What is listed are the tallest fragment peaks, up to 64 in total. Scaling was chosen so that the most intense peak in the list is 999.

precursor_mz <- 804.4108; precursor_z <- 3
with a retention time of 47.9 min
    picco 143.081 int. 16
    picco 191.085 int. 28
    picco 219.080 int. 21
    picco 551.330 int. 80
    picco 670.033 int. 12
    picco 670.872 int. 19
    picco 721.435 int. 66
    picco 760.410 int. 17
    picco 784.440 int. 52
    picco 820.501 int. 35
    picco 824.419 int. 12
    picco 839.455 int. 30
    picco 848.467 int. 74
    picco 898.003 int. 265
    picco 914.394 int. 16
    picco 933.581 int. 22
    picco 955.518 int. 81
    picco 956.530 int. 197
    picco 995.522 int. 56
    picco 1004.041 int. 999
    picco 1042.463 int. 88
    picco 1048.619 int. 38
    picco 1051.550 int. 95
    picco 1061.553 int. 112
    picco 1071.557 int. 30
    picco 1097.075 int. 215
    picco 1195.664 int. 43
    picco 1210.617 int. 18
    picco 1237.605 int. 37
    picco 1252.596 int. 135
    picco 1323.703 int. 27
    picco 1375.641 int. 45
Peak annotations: 760.410: y6; 956.530: y8; 1071.557: y9; 670.872: y11++; 784.440: y13++; 848.467: y14++; 898.003: y15++; 955.518: y16++; 1004.041: y17++; 1061.553: y18++; 1097.075: y19++; 219.080: b2; 1323.703: y11-NH3; 839.455: y14-H2O++; 995.522: y17-NH3++; 191.085: a2
Likeliest peptide: SMADPDVQNILRDPVMQNVLR
Posterior probability: 99%
Mods: none; Calculated monoisotopic mass: 2410.2097 Da; Bonds covered: 11 of 20; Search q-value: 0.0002; Protein match: STI1 domain-containing protein (PPAR00522_LOCUS22116, A0A7S0VN33); Position in protein: 542-562

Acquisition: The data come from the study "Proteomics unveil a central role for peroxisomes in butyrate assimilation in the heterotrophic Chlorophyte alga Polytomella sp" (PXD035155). Material from Polytomella sp. SAG 198.80 was analysed. Total cell proteins stacked in 12% SDS-PAGE, in-gel trypsin digestion; nanoLC-MS/MS on Ultimate 3000 RSLCnano with C18 column (80 min gradient) and Q Exactive HF; label-free MS1 quantification. Recorded for this sample: strain: SAG 198.80; material: cells; medium: HBP medium with butyrate (1 gC/L); time: exponential growth phase. The digesting enzyme was trypsin. Acquisition instrument: Q Exactive HF.